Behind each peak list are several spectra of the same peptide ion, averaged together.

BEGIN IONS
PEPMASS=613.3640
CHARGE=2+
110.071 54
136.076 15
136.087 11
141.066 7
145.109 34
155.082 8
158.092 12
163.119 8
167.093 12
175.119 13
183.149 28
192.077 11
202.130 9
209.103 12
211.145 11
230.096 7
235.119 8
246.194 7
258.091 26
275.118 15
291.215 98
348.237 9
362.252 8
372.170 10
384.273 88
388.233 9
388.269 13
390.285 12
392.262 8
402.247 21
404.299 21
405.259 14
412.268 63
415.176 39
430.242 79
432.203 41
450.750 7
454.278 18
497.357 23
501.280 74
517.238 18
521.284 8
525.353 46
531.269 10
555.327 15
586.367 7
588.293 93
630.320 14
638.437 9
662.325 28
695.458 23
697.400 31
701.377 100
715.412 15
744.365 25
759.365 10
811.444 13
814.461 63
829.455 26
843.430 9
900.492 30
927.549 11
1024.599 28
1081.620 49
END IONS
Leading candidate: (+144.10)-GPIIIGVPC(+57.02)R, 99%
PTMs: an iTRAQ 4-plex tag on the N-terminus and carbamidomethylation on C9 | Molecular formula: C52[13C]3H96N15[15N]O13S | Share of listed intensity explained: 43% | Order not shown by the fragments: P8-C9
Peak assignments:
701.377	y(6)
588.293	y(5)
384.273	a(3)
814.461	y(7)
412.268	b(3)
525.353	b(4)
432.203	y(3)
415.176	y(3)-NH3
145.109	intact tag
1024.599	y(9)
497.357	a(4)
695.458	b(6)
175.119	y(1)
158.092	y(1)-NH3
927.549	y(8)
531.269	y(4)
202.130	b(1)
638.437	b(5)

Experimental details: The biological source of the sample is Plasmodium falciparum. Fragmented by HCD.